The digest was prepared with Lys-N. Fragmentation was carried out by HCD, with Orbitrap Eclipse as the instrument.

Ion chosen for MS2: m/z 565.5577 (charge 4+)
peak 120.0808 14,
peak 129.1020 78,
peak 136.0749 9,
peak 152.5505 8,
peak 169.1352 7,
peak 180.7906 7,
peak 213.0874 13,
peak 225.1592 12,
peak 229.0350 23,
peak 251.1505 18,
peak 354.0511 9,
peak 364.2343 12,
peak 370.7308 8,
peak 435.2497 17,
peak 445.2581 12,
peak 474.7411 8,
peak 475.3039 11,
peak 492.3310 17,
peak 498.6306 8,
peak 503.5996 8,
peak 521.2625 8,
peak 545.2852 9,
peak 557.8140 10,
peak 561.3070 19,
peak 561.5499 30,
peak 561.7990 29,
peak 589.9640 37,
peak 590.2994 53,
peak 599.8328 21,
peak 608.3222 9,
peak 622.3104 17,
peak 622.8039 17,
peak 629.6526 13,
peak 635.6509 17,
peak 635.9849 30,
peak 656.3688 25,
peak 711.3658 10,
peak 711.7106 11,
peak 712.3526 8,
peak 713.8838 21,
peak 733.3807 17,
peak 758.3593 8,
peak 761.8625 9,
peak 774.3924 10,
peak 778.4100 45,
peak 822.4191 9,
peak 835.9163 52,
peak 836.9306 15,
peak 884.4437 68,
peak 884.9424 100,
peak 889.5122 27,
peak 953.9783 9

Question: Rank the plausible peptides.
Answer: KLIHPDEDISLEERRAQLP
ID confidence: confident

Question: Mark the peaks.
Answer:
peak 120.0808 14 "n/a",
peak 129.1020 78 "n/a",
peak 136.0749 9 "n/a",
peak 152.5505 8 "n/a",
peak 169.1352 7 "b3-H2O++",
peak 180.7906 7 "n/a",
peak 213.0874 13 "n/a",
peak 225.1592 12 "b2-NH3+",
peak 229.0350 23 "n/a",
peak 251.1505 18 "n/a",
peak 354.0511 9 "n/a",
peak 364.2343 12 "int. LIH",
peak 370.7308 8 "y6++",
peak 435.2497 17 "y7++",
peak 445.2581 12 "n/a",
peak 474.7411 8 "b8++",
peak 475.3039 11 "b4-NH3+",
peak 492.3310 17 "b4+",
peak 498.6306 8 "n/a",
peak 503.5996 8 "n/a",
peak 521.2625 8 "n/a",
peak 545.2852 9 "n/a",
peak 557.8140 10 "n/a",
peak 561.3070 19 "n/a",
peak 561.5499 30 "n/a",
peak 561.7990 29 "n/a",
peak 589.9640 37 "y15+++",
peak 590.2994 53 "y15+++ M+1",
peak 599.8328 21 "y10++",
peak 608.3222 9 "n/a",
peak 622.3104 17 "n/a",
peak 622.8039 17 "n/a",
peak 629.6526 13 "n/a",
peak 635.6509 17 "y16+++",
peak 635.9849 30 "y16+++ M+1",
peak 656.3688 25 "y11++",
peak 711.3658 10 "n/a",
peak 711.7106 11 "n/a",
peak 712.3526 8 "n/a",
peak 713.8838 21 "y12++",
peak 733.3807 17 "n/a",
peak 758.3593 8 "n/a",
peak 761.8625 9 "n/a",
peak 774.3924 10 "n/a",
peak 778.4100 45 "y13++",
peak 822.4191 9 "n/a",
peak 835.9163 52 "y14++",
peak 836.9306 15 "n/a",
peak 884.4437 68 "y15++",
peak 884.9424 100 "y15++ M+1",
peak 889.5122 27 "n/a",
peak 953.9783 9 "n/a"

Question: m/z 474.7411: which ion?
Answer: For m/z 474.7411, the assignment is b8++: the first 8 residues (KLIHPDED), charge 2+.